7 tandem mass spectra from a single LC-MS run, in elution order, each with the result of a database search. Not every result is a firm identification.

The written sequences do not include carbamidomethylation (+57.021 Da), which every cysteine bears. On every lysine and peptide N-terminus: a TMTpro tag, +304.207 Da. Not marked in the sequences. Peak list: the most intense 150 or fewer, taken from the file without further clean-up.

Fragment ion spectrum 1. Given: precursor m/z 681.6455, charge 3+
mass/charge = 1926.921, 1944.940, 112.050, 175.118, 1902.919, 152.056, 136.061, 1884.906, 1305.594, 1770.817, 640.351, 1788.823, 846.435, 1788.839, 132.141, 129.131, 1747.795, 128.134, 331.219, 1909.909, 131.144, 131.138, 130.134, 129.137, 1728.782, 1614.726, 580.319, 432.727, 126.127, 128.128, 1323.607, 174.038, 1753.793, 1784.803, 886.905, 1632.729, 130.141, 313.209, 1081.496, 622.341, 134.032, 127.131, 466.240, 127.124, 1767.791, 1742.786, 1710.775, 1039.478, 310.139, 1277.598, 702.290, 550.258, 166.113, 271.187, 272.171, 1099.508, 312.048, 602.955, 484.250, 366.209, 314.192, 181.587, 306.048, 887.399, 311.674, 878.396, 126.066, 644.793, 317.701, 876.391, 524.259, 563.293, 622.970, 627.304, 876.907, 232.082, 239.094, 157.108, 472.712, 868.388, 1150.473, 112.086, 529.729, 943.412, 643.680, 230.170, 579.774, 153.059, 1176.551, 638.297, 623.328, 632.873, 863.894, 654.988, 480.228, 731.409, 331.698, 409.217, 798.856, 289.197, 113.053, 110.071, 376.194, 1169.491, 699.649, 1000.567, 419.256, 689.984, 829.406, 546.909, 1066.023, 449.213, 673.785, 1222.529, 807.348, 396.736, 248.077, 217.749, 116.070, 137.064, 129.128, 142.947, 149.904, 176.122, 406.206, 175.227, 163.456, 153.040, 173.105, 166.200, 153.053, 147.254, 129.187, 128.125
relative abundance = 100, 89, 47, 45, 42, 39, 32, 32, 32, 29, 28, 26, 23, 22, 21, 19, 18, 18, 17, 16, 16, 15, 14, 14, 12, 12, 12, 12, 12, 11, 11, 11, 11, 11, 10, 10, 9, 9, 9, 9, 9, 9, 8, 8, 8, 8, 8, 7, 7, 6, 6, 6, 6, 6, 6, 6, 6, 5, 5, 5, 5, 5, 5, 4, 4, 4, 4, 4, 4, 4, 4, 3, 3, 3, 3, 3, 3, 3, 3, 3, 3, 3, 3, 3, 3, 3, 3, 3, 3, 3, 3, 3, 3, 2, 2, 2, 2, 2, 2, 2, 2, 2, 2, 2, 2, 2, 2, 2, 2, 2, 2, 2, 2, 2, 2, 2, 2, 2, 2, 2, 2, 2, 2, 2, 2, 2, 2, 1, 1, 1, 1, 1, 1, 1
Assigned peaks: y1 +R (175.118) | y2 +R (331.219) | y2++ (166.113) | y5 +PPD (640.351) | y10 (1099.508) | y10++ (550.258) | b1 +N (419.256) | b3++ +RS (331.698) | b5++ +S[+79.9663]D (472.712) | b7++ +GG (529.729) | b10++ +SEE (702.290) | y1-H2O (157.108) | y2-H2O (313.209) | y2-NH3 (314.192) | y5-H2O (622.341) | y5-NH3 (623.328) | y5-H2O++ (311.674) | y6-H2O++ (376.194) | y10-H2O (1081.496) | b4-H3PO4 (731.409) | b4-H3PO4++ (366.209) | b5-H3PO4 (846.435) | b8-H3PO4++ (524.259) | b9-H3PO4 (1176.551) | b10-H3PO4 (1305.594) | b13-H3PO4 (1614.726) | b14-H3PO4 (1770.817) | internal-PPD (310.139) | internal-PPDR (466.240) | imm R-NH3 (112.086) | reporter (126.127) | reporter (127.124) | reporter (127.131) | reporter (128.125) | reporter (128.128) | reporter (128.134) | reporter (129.128) | reporter (129.131) | reporter (129.137) | reporter (130.134) | reporter (130.141) | reporter (131.138) | reporter (131.144) | reporter (132.141) | y1 isotope (176.122)
Best candidate: NRSS[+79.9663]DGGSEEPPDRR (confidence 0.90) or NRS[+79.9663]SDGGSEEPPDRR (confidence 0.10)
Mass error: +0.4 ppm
Protein: Protein TANC2 (Tanc2, A2A690)
Measured neutral mass: 2041.915 Da

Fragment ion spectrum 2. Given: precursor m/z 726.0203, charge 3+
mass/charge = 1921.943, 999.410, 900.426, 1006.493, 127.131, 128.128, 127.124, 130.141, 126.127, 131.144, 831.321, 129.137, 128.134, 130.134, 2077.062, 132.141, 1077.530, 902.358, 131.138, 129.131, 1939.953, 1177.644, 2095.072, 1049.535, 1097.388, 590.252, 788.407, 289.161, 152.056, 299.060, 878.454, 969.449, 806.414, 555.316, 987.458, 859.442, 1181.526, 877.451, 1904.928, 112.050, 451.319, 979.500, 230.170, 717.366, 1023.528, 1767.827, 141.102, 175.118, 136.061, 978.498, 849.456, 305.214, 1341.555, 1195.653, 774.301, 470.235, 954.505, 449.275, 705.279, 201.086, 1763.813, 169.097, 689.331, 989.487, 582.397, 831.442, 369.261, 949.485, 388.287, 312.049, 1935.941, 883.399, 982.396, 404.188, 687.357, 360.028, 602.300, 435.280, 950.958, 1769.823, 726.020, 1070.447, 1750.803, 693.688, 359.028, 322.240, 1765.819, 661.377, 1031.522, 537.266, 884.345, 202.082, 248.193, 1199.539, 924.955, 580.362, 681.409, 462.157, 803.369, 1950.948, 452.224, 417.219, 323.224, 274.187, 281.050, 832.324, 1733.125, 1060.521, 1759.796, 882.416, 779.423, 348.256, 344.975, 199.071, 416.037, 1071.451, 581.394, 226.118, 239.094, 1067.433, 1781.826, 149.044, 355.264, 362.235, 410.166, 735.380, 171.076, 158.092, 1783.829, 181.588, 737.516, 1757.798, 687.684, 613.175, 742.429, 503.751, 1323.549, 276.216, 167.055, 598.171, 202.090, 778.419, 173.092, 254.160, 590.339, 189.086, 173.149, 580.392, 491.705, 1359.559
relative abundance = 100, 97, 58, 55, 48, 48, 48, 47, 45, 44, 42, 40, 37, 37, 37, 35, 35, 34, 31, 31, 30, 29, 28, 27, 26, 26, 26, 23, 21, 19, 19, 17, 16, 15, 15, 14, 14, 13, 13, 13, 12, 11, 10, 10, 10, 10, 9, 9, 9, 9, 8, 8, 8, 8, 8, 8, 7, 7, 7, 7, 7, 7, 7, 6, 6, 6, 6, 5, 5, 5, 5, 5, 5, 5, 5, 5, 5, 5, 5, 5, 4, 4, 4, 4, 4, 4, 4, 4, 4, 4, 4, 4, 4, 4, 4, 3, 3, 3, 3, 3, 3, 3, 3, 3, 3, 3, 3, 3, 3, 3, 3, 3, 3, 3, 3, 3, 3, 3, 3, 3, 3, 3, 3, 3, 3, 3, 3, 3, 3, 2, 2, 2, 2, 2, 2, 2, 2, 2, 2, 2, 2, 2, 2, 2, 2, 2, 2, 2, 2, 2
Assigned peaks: y1 +R (175.118) | y3 +NQ (417.219) | y5 +GQ (602.300) | y6 +S (689.331) | y7 +N (803.369) | y8 +P (900.426) | y9 +S[+79.9663] (1067.433) | b1 +K (737.516) | b1++ (369.261) | b2++ +C (449.275) | b4++ +PD (555.316) | y1-NH3 (158.092) | y8-H2O (882.416) | y8-NH3 (883.399) | y9-H3PO4 (969.449) | y11-H3PO4 (1181.526) | y12-H3PO4 (1341.555) | parent+++ (726.020) | whole tag (305.214) | reporter (126.127) | reporter (127.124) | reporter (127.131) | reporter (128.128) | reporter (128.134) | reporter (129.131) | reporter (129.137) | reporter (130.134) | reporter (130.141) | reporter (131.138) | reporter (131.144) | reporter (132.141)
Best candidate: KCPDS[+79.9663]PNSGQNQR (confidence 0.90)
Mass error: +0.1 ppm
Measured neutral mass: 2175.039 Da

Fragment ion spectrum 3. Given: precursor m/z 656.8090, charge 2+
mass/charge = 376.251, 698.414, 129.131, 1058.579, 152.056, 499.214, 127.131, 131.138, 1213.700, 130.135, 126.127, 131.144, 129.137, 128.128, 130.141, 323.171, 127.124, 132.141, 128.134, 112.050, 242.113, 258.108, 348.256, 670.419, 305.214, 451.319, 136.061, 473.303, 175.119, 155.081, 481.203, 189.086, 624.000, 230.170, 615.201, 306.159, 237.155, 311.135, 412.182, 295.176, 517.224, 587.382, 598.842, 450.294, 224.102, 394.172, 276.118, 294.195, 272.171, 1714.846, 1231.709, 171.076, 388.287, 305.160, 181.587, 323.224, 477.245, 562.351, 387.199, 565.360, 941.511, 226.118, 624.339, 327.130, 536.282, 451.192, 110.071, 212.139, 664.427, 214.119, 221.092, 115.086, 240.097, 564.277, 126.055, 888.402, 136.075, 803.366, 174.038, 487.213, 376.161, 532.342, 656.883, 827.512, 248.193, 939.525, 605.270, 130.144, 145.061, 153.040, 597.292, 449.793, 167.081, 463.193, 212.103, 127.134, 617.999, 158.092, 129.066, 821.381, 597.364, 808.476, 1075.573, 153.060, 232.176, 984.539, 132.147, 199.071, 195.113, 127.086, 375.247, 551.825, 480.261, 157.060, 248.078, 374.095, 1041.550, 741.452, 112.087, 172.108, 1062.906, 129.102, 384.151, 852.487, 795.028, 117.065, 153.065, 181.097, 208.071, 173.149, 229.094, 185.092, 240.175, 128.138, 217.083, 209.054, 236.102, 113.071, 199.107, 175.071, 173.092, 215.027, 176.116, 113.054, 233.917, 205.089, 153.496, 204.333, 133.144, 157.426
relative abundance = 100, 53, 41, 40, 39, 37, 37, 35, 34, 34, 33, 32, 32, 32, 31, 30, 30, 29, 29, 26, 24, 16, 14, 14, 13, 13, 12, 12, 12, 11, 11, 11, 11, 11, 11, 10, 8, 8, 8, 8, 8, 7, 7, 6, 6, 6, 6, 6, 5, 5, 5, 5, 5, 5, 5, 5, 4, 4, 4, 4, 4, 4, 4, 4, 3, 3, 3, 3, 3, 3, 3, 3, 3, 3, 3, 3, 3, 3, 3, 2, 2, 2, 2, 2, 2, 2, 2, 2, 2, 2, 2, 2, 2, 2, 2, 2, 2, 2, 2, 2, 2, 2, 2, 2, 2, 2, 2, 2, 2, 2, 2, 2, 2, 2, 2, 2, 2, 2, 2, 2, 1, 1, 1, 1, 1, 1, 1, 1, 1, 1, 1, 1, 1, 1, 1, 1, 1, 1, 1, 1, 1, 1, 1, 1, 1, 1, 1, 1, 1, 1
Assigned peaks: y3 +S[+79.9663]TS (374.095) | y6 +PGS (615.201) | b1 +A (376.251) | b2 +P (473.303) | b4 +PQ (698.414) | b6 +PG (852.487) | b7 +S (939.525) | y2-H2O (189.086) | y3-H3PO4 (276.118) | y6-H3PO4 (517.224) | a1 (348.256) | a4 (670.419) | internal-PGS-H2O (224.102) | internal-PGS (242.113) | internal-PPQ (323.171) | internal-PPQPG (477.245) | internal-PPQPGS (564.277) | whole tag (305.214) | reporter (126.127) | reporter (127.124) | reporter (127.131) | reporter (127.134) | reporter (128.128) | reporter (128.134) | reporter (128.138) | reporter (129.131) | reporter (129.137) | reporter (130.135) | reporter (130.141) | reporter (130.144) | reporter (131.138) | reporter (131.144) | reporter (132.141) | reporter (132.147) | reporter (133.144)
Best candidate: APPQPGSS[+79.9663]TS (confidence 0.45) or APPQPGSSTS[+79.9663] (confidence 0.25) or APPQPGSST[+79.9663]S (confidence 0.20)
Protein: ATP-dependent RNA helicase DDX24 (Ddx24, Q9ESV0)
Measured neutral mass: 1311.603 Da

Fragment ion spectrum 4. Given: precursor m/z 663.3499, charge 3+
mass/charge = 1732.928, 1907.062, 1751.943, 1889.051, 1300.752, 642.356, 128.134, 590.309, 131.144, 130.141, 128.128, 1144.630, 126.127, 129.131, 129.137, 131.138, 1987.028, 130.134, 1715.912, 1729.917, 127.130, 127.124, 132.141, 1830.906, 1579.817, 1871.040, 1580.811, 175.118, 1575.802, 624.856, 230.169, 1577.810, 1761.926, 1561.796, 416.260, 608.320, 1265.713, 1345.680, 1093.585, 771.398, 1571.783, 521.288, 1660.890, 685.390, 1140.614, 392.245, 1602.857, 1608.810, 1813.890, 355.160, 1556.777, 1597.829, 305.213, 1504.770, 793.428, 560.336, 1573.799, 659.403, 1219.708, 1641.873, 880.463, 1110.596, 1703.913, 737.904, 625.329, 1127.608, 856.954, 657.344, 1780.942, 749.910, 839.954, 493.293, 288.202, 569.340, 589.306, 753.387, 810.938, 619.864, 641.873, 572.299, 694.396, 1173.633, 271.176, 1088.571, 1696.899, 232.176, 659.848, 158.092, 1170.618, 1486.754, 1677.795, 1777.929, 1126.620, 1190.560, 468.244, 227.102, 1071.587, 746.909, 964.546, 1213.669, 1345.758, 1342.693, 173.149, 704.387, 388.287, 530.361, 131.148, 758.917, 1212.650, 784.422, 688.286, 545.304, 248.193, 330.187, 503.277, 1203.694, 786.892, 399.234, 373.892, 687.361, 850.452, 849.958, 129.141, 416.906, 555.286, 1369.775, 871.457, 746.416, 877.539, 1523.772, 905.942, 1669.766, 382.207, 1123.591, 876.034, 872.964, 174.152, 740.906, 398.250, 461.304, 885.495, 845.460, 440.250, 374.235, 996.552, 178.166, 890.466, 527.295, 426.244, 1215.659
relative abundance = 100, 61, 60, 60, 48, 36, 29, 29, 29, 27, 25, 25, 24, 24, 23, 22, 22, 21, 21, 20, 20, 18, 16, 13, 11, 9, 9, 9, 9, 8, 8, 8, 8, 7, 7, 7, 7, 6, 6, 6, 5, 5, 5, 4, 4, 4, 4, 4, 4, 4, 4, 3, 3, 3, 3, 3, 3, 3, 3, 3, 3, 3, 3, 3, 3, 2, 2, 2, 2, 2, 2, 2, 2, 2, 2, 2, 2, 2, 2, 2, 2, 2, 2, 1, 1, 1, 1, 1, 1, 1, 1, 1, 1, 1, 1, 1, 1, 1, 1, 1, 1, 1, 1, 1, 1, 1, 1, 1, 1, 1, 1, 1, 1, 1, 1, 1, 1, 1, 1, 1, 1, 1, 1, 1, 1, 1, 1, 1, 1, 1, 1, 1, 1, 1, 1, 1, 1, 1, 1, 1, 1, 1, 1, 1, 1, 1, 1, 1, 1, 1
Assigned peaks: y1 +R (175.118) | y2 +L (288.202) | y3 +Q (416.260) | y4 +E (545.304) | y5 +P (642.356) | y6 +E (771.398) | y7 +K (1203.694) | y8 +P (1300.752) | b1 +S (392.245) | b2 +E (521.288) | b3 +S[+79.9663] (688.286) | b8++ (786.892) | y1-NH3 (158.092) | y2-NH3 (271.176) | y3-H2O (398.250) | y3-NH3 (399.234) | y4-H2O (527.295) | y5-NH3 (625.329) | y6-H2O (753.387) | y8-H2O++ (641.873) | y9-H3PO4 (1369.775) | y9-H3PO4++ (685.390) | y10-H3PO4++ (749.910) | b2-H2O (503.277) | b3-H3PO4 (590.309) | b4-H3PO4 (687.361) | b5-H3PO4++ (560.336) | b6-H3PO4++ (624.856) | b7-H3PO4 (1345.758) | b8-H3PO4++ (737.904) | b9-H3PO4 (1602.857) | a2 (493.293) | parent-H2O+++ (657.344) | internal-PEQ (355.160) | internal-PEQL (468.244) | internal-PKE (659.403) | internal-PKEPE (885.495) | whole tag (305.213) | reporter (126.127) | reporter (127.124) | reporter (127.130) | reporter (128.128) | reporter (128.134) | reporter (129.131) | reporter (129.137) | reporter (129.141) | reporter (130.134) | reporter (130.141) | reporter (131.138) | reporter (131.144) | reporter (131.148) | reporter (132.141)
Best candidate: SES[+79.9663]PKEPEQLR (confidence 0.99)
Mass error: +0.3 ppm
Protein: Heterogeneous nuclear ribonucleoprotein A1 (Hnrnpa1, P49312)
Measured neutral mass: 1987.028 Da

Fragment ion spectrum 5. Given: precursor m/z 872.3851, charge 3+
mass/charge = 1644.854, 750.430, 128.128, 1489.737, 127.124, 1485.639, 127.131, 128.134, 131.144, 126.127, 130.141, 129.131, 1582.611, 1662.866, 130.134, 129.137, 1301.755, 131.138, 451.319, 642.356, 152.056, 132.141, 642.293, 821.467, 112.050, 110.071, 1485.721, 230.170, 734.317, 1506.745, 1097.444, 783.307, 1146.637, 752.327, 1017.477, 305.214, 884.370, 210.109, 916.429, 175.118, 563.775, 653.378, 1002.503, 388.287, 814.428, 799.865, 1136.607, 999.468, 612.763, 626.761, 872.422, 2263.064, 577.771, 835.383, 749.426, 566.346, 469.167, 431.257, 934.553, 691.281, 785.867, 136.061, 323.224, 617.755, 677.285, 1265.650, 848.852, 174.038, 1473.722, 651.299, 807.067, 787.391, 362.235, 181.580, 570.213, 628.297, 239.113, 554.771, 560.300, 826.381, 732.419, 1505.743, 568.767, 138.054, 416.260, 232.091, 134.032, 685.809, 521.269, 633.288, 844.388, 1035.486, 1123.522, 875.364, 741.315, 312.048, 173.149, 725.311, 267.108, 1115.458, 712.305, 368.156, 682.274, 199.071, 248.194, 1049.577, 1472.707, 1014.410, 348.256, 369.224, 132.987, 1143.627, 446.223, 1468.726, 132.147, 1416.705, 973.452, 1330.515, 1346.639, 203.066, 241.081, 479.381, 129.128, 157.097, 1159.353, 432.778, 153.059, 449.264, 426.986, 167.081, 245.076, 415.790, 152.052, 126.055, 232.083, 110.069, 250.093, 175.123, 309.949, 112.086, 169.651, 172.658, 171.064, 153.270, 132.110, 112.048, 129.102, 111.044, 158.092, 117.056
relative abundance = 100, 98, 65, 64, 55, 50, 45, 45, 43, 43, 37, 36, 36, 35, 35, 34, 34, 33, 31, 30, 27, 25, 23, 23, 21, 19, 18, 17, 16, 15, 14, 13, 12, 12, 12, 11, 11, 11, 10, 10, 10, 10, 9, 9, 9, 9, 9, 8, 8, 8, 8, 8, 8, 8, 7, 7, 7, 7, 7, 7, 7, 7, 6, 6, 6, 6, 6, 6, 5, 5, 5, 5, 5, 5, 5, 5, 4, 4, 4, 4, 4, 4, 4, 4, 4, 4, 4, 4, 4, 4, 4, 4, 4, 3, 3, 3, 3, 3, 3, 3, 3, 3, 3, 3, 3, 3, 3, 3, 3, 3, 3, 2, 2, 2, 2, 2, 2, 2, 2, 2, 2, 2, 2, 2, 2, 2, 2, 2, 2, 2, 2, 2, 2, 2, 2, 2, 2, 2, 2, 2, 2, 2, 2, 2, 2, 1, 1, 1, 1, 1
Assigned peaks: y1 +K (451.319) | y2 +D (566.346) | y3 +S (653.378) | y4 +P (750.430) | y5 +A (821.467) | y6 +L (934.553) | y7 +D (1049.577) | y8 +S (1136.607) | y9 +E (1265.650) | b1 +G (362.235) | y4-H2O (732.419) | b2-H3PO4 (431.257) | b3-H3PO4 (560.300) | b4-H3PO4 (741.315) | b7-H3PO4 (1014.410) | b8-H3PO4 (1115.458) | b9-H3PO4++ (626.761) | b10-H3PO4++ (691.281) | b13-H3PO4++ (848.852) | b14-H3PO4++ (884.370) | internal-ETH (368.156) | internal-HESD (469.167) | imm H (110.071) | whole tag (305.214) | reporter (126.127) | reporter (127.124) | reporter (127.131) | reporter (128.128) | reporter (128.134) | reporter (129.128) | reporter (129.131) | reporter (129.137) | reporter (130.134) | reporter (130.141) | reporter (131.138) | reporter (131.144) | reporter (132.141) | reporter (132.147)
Best candidate: GS[+79.9663]ET[+79.9663]GSETHESDLAPSDK (confidence 0.50) or GS[+79.9663]ETGS[+79.9663]ETHESDLAPSDK (confidence 0.35) or GS[+79.9663]ETGSET[+79.9663]HESDLAPSDK (confidence 0.10)
Protein: Protein PRRC2A (Prrc2a, Q7TSC1)
Measured neutral mass: 2614.133 Da

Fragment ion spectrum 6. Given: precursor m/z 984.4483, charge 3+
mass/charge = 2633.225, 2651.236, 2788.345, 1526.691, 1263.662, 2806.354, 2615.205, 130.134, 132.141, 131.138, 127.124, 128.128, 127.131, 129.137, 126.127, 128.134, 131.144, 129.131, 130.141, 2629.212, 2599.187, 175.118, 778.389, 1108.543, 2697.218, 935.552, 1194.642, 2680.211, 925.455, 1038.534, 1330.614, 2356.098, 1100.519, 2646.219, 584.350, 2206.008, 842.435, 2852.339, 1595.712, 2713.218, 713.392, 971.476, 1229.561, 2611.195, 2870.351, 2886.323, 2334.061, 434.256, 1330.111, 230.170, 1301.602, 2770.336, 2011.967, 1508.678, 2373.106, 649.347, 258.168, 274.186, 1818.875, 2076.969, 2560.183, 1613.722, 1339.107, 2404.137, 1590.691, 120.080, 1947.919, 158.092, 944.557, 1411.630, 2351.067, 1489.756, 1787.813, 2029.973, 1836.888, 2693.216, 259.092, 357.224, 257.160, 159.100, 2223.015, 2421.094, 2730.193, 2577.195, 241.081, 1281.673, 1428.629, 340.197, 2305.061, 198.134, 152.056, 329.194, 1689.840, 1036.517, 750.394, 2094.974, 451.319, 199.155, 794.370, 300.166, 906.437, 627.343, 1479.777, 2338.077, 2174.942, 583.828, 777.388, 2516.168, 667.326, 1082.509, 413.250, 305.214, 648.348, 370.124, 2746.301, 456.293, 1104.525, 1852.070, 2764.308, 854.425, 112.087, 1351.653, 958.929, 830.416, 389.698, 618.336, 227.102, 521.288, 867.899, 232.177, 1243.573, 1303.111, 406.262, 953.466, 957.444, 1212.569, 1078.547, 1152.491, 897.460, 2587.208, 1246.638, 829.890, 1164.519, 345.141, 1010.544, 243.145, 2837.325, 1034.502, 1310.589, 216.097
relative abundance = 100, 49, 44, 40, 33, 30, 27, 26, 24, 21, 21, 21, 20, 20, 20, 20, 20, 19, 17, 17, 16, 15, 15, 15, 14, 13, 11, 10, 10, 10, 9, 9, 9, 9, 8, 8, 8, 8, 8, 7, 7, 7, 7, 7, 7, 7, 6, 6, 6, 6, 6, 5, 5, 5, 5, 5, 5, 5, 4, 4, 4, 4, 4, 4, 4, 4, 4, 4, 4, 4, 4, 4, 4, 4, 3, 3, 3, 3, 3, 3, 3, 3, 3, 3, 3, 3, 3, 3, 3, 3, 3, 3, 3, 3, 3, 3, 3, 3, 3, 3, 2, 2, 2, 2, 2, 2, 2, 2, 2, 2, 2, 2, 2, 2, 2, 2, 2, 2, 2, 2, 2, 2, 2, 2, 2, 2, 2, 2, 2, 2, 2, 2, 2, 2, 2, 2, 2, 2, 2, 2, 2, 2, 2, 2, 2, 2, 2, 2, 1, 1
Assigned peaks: y1 +R (175.118) | y2 +V (274.186) | y5 +QVM[+15.9949] (648.348) | y6 +E (777.388) | y7 +E (906.437) | y9 +EE (1164.519) | y13 (1590.691) | b1 +E (434.256) | b2 +S (521.288) | b3 +Q (649.347) | b4 +E (778.389) | b5 +F (925.455) | b6 +L (1038.534) | b7 +R (1194.642) | b10++ +S[+79.9663]PE (794.370) | b11++ +A (829.890) | b12 +E (1787.813) | b13++ +E (958.929) | b15 +EE (2174.942) | b16++ +E (1152.491) | y1-NH3 (158.092) | y2-NH3 (257.160) | y3-CH4SO (357.224) | y4-CH4SO (456.293) | y5-CH4SO (584.350) | y6-CH4SO (713.392) | y7-CH4SO (842.435) | y8-CH4SO (971.476) | y9-CH4SO (1100.519) | y10-CH4SO (1229.561) | y13-CH4SO (1526.691) | b8-H3PO4 (1263.662) | b10-H3PO4 (1489.756) | b12-H3PO4 (1689.840) | b13-H3PO4 (1818.875) | b14-H3PO4 (1947.919) | b15-H3PO4 (2076.969) | b16-H3PO4 (2206.008) | b17-H3PO4 (2334.061) | b20-CH4SO (2713.218) | a1 (406.262) | a4 (750.394) | a5 (897.460) | a6 (1010.544) | internal-SQE (345.141) | imm R-NH3 (112.087) | imm F (120.080) | whole tag (305.214) | reporter (126.127) | reporter (127.124) | reporter (127.131) | reporter (128.128) | reporter (128.134) | reporter (129.131) | reporter (129.137) | reporter (130.134) | reporter (130.141) | reporter (131.138) | reporter (131.144) | reporter (132.141)
Best candidate: ESQEFLRS[+79.9663]PEAEEEEEQVM[+15.9949]VR (confidence 0.99)
Mass error: +0.1 ppm
Protein: Nestin (Nes, Q6P5H2)
Measured neutral mass: 2950.323 Da

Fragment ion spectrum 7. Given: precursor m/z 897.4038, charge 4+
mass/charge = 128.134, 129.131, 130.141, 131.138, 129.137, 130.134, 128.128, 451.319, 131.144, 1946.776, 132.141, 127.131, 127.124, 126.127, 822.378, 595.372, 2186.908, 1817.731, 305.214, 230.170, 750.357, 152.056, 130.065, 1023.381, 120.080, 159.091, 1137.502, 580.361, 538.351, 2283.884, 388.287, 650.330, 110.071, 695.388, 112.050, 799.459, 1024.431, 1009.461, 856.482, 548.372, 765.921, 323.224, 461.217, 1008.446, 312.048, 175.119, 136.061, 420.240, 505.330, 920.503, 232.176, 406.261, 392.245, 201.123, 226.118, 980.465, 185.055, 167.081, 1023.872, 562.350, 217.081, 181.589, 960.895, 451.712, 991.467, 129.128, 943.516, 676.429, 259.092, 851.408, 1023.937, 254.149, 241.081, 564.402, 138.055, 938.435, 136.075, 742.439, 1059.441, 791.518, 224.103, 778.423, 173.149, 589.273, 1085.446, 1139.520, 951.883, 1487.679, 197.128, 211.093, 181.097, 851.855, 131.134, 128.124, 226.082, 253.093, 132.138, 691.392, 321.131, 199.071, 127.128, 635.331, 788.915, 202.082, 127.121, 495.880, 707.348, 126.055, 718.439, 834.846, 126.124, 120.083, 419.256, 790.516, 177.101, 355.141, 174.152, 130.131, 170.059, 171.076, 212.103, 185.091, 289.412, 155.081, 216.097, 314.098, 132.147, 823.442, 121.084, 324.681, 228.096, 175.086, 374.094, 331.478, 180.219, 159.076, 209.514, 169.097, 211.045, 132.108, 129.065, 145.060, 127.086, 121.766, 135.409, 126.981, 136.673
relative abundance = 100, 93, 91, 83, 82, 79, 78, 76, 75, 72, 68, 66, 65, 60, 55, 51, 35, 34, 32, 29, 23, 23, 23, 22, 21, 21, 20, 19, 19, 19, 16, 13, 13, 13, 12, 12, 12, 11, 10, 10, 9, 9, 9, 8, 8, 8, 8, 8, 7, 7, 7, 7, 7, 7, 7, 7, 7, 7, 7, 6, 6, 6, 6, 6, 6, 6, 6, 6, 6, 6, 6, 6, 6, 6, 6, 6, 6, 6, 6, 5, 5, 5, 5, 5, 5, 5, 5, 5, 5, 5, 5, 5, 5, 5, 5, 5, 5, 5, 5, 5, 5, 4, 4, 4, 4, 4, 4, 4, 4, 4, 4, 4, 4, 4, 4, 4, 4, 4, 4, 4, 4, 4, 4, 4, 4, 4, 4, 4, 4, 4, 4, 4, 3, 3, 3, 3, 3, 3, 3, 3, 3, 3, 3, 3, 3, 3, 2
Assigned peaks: y1 +K (451.319) | y2 +S (538.351) | y3 +G (595.372) | y4 +F (742.439) | y5 +G (799.459) | y6 +G (856.482) | y7 +S (943.516) | b1 +D (420.240) | b3 +SQ (635.331) | b4 +D (750.357) | b5 +T (851.408) | b6 +S (938.435) | b7-H2O (991.467) | b13-H3PO4++ (851.855) | b14-H3PO4 (1817.731) | b15-H3PO4 (1946.776) | b18-H2O (2283.884) | a1 (392.245) | internal-SGG (202.082) | internal-ASG (216.097) | imm H (110.071) | imm F (120.080) | whole tag (305.214) | reporter (126.124) | reporter (126.127) | reporter (127.121) | reporter (127.124) | reporter (127.128) | reporter (127.131) | reporter (128.124) | reporter (128.128) | reporter (128.134) | reporter (129.128) | reporter (129.131) | reporter (129.137) | reporter (130.131) | reporter (130.134) | reporter (130.141) | reporter (131.134) | reporter (131.138) | reporter (131.144) | reporter (132.138) | reporter (132.141) | reporter (132.147) | imm F isotope (121.084)
Best candidate: DSQDTSAEQS[+79.9663]DHDDEVASLASASGGFGSK (confidence 0.95)
Mass error: -0.5 ppm
Protein: Enhancer of mRNA-decapping protein 4 (Edc4, Q3UJB9)
Measured neutral mass: 3585.586 Da

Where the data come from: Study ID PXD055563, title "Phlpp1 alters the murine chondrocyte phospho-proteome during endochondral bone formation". Sample species: Mus musculus. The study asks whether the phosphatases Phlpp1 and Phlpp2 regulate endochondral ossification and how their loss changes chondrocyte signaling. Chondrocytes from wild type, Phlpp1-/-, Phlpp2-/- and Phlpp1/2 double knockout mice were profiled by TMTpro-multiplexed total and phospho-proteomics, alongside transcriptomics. Conditions of this sample: material: chondrocytes; extract: phosphopeptide enriched (Fe-NTA); fraction: 01. Digestion protease: trypsin. For these measurements the instrument was Orbitrap Fusion Lumos.